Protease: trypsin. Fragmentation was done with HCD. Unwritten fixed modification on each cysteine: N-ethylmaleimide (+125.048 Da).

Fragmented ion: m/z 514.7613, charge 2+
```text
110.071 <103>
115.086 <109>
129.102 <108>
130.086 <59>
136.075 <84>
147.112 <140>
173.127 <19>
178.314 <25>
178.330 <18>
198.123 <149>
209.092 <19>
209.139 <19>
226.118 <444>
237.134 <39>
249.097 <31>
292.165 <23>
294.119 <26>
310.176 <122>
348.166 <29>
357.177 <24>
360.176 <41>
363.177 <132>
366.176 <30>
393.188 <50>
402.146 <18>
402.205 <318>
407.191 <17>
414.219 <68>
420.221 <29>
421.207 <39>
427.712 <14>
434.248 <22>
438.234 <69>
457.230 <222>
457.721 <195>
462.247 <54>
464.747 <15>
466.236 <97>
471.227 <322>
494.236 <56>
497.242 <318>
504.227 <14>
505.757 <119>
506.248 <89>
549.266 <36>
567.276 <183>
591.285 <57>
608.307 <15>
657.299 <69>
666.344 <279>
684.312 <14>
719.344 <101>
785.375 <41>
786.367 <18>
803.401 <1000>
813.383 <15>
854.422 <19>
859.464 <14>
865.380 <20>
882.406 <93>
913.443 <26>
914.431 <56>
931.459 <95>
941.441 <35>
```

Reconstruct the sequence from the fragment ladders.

From precursor m/z 514.7613 and charge 2+, the neutral mass comes to 1027.508 Da.

y series, C-terminal residue first, counted from water plus a proton (19.018):
y1 147.112: +128.094 = K
y2 310.176: +163.064 = Y
y3 438.234: +128.058 = Q
y4 567.276: +129.042 = E
y5 666.344: +99.068 = V
y6 803.401: +137.057 = H
y7 931.459: +128.058 = Q
End of the y ladder to MH+: 97.06 = P

Beginning at a proton (1.007), read the b ions from the N-terminus:
b2 226.118: +225.111 = a gap that could be P + Q
b3 363.177: +137.059 = H
b4 462.247: +99.070 = V
b5 591.285: +129.038 = E
b6 719.344: +128.059 = Q
b7 882.406: +163.062 = Y
Interval from the last b ion to the full peptide (MH+ less H2O): 128.10 = K

The matched peptide is PQHVEQYK, calculated mass 1027.509 Da.

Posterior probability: 99%
Fragment ions: 147.112: y1+ +K; 310.176: y2+ +Y; 438.234: y3+ +Q; 567.276: y4+ +E; 666.344: y5+ +V; 803.401: y6+ +H; 402.205: y6++; 931.459: y7+ +Q; 466.236: y7++; 226.118: b2+ +PQ; 363.177: b3+ +H; 462.247: b4+ +V; 591.285: b5+ +E; 719.344: b6+ +Q; 360.176: b6++; 882.406: b7+ +Y; 129.102: y1-H2O+; 130.086: y1-NH3+; 292.165: y2-H2O+; 420.221: y3-H2O+; 421.207: y3-NH3+; 549.266: y4-H2O+; 913.443: y7-H2O+; 914.431: y7-NH3+; 457.230: y7-H2O++; 457.721: y7-NH3++; 209.092: b2-NH3+; 865.380: b7-NH3+; 198.123: a2+; 434.248: a4+; 505.757: precursor-H2O++; 506.248: precursor-NH3++; 209.139: internal-HV-CO; 237.134: internal-HV; 348.166: internal-HVE-H2O; 357.177: internal-VEQ; 366.176: internal-HVE; 494.236: internal-QHVE; 110.071: Imm-H; 136.075: Imm-Y